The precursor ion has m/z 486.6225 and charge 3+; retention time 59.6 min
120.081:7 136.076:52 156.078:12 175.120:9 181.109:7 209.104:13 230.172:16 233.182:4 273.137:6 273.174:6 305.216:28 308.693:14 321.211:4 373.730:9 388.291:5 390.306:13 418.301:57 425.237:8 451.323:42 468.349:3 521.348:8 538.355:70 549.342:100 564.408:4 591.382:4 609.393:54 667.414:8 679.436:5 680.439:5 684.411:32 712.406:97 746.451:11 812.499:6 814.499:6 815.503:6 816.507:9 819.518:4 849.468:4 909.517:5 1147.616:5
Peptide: [+304.2071]-IMYHASK[+304.2071] (confidence 99%)
Monoisotopic mass: 1456.8358 Da
Explained intensity: 81%
Cleavages seen: 6 of 6
Protein: Tyrosine-protein kinase CSK (Csk, P41241)
Residues: 131-137
Order not shown by the fragments: none
Labelled peaks: 549.342 [b2]; 712.406 [b3]; 538.355 [y2]; 418.301 [b1]; 609.393 [y3]; 136.076 [immonium Y]; 451.323 [y1]; 684.411 [a3]; 305.216 [cleaved tag]; 390.306 [a1]; 209.104 [int. HA]; 746.451 [y4]; 373.730 [y4++]; 425.237 [b4++]; 521.348 [a2]; 181.109 [int. HA-CO]; 909.517 [y5]; 849.468 [b4]; 591.382 [y3-H2O]

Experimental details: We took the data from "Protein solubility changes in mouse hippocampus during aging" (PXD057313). The sample originates from Mus musculus. Conditions of this sample: run type: fraction series; material: hippocampus; fraction: 20. Cleaved with trypsin. The measurements used Orbitrap Exploris 480 as the mass spectrometer and HCD for fragmentation.